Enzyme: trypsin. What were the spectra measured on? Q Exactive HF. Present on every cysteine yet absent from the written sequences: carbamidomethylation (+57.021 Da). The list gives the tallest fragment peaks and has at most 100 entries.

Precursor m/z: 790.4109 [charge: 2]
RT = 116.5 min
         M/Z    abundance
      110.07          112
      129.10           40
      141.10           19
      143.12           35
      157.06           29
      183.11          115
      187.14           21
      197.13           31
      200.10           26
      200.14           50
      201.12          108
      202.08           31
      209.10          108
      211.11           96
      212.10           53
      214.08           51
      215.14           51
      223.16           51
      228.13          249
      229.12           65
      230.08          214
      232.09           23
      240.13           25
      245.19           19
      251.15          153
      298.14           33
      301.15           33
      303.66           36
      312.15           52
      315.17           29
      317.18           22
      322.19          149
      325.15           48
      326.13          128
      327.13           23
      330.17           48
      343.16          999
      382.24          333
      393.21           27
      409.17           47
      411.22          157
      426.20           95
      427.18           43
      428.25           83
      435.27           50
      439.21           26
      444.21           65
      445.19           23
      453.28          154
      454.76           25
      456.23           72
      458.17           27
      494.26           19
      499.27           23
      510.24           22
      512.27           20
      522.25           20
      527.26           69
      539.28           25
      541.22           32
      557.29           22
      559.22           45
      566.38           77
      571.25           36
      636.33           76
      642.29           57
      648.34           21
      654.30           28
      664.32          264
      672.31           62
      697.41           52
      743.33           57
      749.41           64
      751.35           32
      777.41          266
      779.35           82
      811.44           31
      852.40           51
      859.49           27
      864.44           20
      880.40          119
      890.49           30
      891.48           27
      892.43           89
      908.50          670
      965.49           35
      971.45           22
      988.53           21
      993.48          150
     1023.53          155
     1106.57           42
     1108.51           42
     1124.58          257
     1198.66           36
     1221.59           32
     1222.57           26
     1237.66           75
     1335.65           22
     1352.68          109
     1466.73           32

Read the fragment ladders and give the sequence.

Since the precursor at m/z 790.4109 has charge 2+, its neutral mass is 1578.807 Da.

The y ladder begins at 19.018 (water plus a proton) and is read from the C-terminus:
y2 245.19: +226.17 = tentatively L/I + L/I
y3 382.24: +137.05 = H
y4 453.28: +71.04 = A
y6 697.41: +244.13 = a gap that could be F + P, or L/I + M
y7 811.44: +114.03 = N
y8 908.50: +97.06 = P
y9 1023.53: +115.03 = D
y10 1124.58: +101.05 = T
y11 1237.66: +113.08 = L/I
y12 1352.68: +115.02 = D
y13 1466.73: +114.05 = N
Delta (MH+ - last y): 113.08 = L/I

b ladder as read from the N-terminus, with a proton (1.007) as the base:
b2 228.13: +227.12 = a gap that could be A + R, or L/I + N, or Q + V
b3 343.16: +115.03 = D
b5 557.29: +214.13 = a gap that could be L/I + T

From these steps alone: LNDLTDPN{244.13}AH{226.17}. Mass does not tell L from I, so L stands for either.

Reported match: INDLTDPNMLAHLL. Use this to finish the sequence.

- ML: calculated 244.125, observed 244.13
- LL: calculated 226.168, observed 226.17
Whole peptide: calculated 1578.808 Da, measured 1578.807.

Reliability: almost certain, 99%
Annotation: [(343.16, "b3"), (908.50, "y8"), (382.24, "y3"), (664.32, "internal PNMLAH"), (1124.58, "y10"), (228.13, "b2"), (230.08, "internal ND"), (1023.53, "y9"), (453.28, "y4"), (251.15, "internal HL"), (322.19, "internal LAH"), (326.13, "b3-NH3"), (110.07, "immonium H"), (1352.68, "y12"), (209.10, "internal AH"), (201.12, "internal DL-CO"), (211.11, "b2-NH3"), (1237.66, "y11"), (527.26, "internal PNMLA"), (229.12, "internal DL"), (444.21, "internal NDLT"), (212.10, "internal PN"), (312.15, "internal DLT-H2O"), (697.41, "y6"), (215.14, "internal LT"), (223.16, "internal HL-CO"), (200.14, "a2"), (435.27, "y4-H2O"), (325.15, "b3-H2O"), (330.17, "internal DLT"), (1106.57, "y10-H2O"), (1466.73, "y13"), (751.35, "b7-H2O"), (811.44, "y7"), (197.13, "internal LT-H2O"), (202.08, "internal ND-CO"), (315.17, "a3"), (458.17, "internal DPNM"), (891.48, "y8-NH3"), (439.21, "b4-NH3"), (454.76, "y8(2+)"), (539.28, "b5-H2O"), (445.19, "internal DLTD"), (327.13, "internal DPN"), (557.29, "b5"), (187.14, "internal LT-CO"), (512.27, "y9(2+)"), (245.19, "y2")]